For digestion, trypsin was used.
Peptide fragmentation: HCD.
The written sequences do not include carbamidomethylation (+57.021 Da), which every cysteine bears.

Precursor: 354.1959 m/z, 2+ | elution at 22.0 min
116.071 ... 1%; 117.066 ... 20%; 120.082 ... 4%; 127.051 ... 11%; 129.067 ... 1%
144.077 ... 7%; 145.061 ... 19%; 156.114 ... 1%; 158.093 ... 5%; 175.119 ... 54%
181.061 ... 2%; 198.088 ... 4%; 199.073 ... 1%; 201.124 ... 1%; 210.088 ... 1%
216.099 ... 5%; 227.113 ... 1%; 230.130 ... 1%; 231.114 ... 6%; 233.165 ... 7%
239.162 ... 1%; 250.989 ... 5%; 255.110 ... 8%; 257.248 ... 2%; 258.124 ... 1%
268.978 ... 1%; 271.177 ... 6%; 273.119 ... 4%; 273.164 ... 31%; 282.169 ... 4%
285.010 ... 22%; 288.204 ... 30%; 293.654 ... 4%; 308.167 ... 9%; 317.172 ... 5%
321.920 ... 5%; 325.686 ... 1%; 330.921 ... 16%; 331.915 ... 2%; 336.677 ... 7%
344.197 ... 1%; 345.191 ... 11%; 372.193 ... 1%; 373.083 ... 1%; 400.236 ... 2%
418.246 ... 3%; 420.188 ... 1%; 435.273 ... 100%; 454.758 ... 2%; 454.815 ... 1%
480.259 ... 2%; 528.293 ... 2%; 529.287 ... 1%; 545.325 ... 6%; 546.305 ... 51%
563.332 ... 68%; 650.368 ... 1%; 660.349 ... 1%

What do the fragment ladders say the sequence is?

The precursor, m/z 354.1959 with charge state 2+, has neutral mass 706.377 Da.

The y ladder begins at 19.018 (water plus a proton) and is read from the C-terminus:
y1 175.119: +156.101 = R
y2 288.204: +113.085 = L/I
y3 435.273: +147.069 = F
y4 563.332: +128.059 = Q
y5 650.368: +87.036 = S
Final y -> MH+: 57.02 = G

The b-ion series, read from the N-terminus, with a start of 1.007 (one proton):
b2 145.061: +144.054 = a gap consistent with G + S
b3 273.119: +128.058 = Q
b4 420.188: +147.069 = F
Last b -> MH+ - H2O (whole peptide): 269.19 = a gap consistent with L/I + R

Match = GSQFIR, mass (calc.) = 706.376 Da. The masses do not tell L from I, so that choice is not read from the ladders.

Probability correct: 98%
Ion assignments: 117.07 a2, 120.08 imm(F), 127.05 b2-18, 145.06 b2, 158.09 y1-17, 175.12 y1, 198.09 int SQ-18, 216.10 int SQ, 255.11 b3-18, 271.18 y2-17, 273.12 b3, 282.17 y4^2, 288.20 y2, 317.17 y5-17^2, 325.69 y5^2, 345.19 precursor-18^2, 418.25 y3-17, 420.19 b4, 435.27 y3, 545.33 y4-18, 546.31 y4-17, 563.33 y4, 650.37 y5